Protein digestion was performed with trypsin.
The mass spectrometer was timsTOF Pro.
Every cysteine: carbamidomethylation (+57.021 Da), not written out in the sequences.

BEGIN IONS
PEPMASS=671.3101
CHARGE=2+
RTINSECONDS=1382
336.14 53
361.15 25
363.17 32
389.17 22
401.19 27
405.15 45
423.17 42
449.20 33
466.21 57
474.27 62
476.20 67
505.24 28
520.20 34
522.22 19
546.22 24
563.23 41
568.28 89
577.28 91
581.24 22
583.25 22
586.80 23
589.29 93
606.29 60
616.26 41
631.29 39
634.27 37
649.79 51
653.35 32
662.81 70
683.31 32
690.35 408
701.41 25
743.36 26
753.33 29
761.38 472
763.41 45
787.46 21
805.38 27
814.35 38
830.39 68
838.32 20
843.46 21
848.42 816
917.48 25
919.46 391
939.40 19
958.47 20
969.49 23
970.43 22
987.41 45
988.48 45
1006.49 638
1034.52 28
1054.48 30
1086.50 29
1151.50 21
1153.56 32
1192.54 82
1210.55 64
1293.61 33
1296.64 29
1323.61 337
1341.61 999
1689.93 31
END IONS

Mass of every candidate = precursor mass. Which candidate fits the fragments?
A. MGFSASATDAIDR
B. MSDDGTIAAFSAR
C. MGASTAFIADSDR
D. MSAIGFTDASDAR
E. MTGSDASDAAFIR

(A)
How many b and y ions does each candidate match? 15 for A, 1 for B, 4 for C, 2 for D and 1 for E.

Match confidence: 99%
Identified fragments:
y4 474.27
y5 +D 589.29
y6 +T 690.35
y7 +A 761.38
y8 +S 848.42
y9 +A 919.46
y10 +S 1006.49
y11 +F 1153.56
y11^2+ 577.28
y12 +G 1210.55
b3 +MGF 336.14
b4 +S 423.17
b6 +AS 581.24
b8 +AT 753.33
b10 +DA 939.40
y7-H2O 743.36
y8-H2O 830.39
y10-H2O 988.48
y11-H2O^2+ 568.28
y12-H2O 1192.54
b4-H2O 405.15
b5-H2O 476.20
b6-H2O 563.23
b7-H2O 634.27
p-NH3^2+ 662.81
p 1341.61
int GFSA 363.17